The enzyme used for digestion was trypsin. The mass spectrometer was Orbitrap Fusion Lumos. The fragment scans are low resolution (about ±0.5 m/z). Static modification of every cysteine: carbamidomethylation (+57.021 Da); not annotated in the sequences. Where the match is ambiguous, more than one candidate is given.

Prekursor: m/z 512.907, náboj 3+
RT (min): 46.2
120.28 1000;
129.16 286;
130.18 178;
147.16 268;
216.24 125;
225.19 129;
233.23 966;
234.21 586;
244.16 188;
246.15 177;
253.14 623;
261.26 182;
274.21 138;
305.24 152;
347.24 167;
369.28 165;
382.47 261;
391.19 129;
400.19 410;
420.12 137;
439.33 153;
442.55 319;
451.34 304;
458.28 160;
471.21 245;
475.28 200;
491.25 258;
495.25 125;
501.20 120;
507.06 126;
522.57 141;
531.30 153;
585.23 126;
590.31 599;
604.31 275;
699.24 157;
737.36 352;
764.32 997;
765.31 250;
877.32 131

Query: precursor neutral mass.
That works out to 1535.699 Da: (m/z − 1.00728) × 3.

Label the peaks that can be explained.
m/z 120.28: imm. F
m/z 253.14: b2
m/z 590.31: y5
m/z 400.19: b3
m/z 737.36: y6
m/z 129.16: y1-H2O
m/z 147.16: y1
m/z 471.21: b4
m/z 475.28: y4
m/z 347.24: y3
m/z 369.28: y6(2+)
m/z 458.28: y4-NH3
m/z 699.24: b7
m/z 439.33: y8-H2O(2+)
m/z 420.12: y7(2+)
m/z 225.19: a2
m/z 507.06: prec-H2O(3+)
m/z 585.23: b5
m/z 216.24: y2-H2O

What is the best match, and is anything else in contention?
1) DHFANGGTFDQISK, 0.99

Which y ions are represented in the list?
y1, y3, y4, y5, y6 and y7.

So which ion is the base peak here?
Peak at m/z 120.28, assigned imm. F: the immonium ion of phenylalanine.